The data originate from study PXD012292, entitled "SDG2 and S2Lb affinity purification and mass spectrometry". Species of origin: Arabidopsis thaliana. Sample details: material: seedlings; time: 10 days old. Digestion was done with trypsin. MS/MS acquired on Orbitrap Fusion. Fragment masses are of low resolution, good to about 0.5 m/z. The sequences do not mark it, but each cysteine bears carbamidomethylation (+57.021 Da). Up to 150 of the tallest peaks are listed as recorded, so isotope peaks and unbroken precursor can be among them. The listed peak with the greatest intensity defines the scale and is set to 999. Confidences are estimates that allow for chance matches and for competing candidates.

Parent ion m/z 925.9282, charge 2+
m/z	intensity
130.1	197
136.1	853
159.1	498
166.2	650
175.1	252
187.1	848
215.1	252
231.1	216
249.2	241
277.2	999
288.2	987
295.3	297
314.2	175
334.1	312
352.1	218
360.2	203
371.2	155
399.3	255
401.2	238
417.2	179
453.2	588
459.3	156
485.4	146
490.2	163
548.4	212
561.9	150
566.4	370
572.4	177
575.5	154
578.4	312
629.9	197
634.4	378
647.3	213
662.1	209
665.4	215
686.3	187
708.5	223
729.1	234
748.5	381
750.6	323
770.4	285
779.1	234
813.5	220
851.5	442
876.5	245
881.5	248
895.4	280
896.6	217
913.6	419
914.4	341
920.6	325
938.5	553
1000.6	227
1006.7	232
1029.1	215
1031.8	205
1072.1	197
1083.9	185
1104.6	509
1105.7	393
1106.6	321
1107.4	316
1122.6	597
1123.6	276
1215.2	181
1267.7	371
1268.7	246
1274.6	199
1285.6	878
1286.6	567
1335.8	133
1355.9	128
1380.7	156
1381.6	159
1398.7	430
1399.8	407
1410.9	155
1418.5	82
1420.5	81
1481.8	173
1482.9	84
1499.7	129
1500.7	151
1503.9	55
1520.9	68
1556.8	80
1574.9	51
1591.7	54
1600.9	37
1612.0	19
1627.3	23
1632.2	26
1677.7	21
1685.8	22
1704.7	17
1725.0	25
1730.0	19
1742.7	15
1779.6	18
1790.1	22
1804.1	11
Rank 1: YLGPFSGESPSYLTGEF, 99%
Molecular formula: C87H119N17O28
Monoisotopic mass: 1849.8410 Da
Share of listed intensity explained: 46%
Bonds covered: 12 of 16
Precursor neutral mass: 1849.842 Da
Assigned peaks: 277.2 -> b2 | 1285.6 -> b12 | 166.2 -> y1 | 1122.6 -> b11 | 453.2 -> y4 | 1286.6 -> b12 isotope | 938.5 -> b9 | 1104.6 -> b11-H2O | 851.5 -> b8 | 1398.7 -> b13 | 913.6 -> y8 | 1399.8 -> b13 isotope | 1105.7 -> b11-H2O isotope | 1267.7 -> b12-H2O | 566.4 -> y5 | 920.6 -> b9-H2O | 334.1 -> b3 | 578.4 -> b5 | 295.3 -> y2 | 1123.6 -> b11 isotope | 1268.7 -> b12-H2O isotope | 249.2 -> a2 | 1000.6 -> y9 | 352.1 -> y3 | 665.4 -> b6 | 647.3 -> b6-H2O | 548.4 -> y5-H2O | 1481.8 -> b14-H2O | 1380.7 -> b13-H2O | 1499.7 -> b14 | 1482.9 -> b14-H2O isotope | 1574.9 -> y15 | 1685.8 -> b16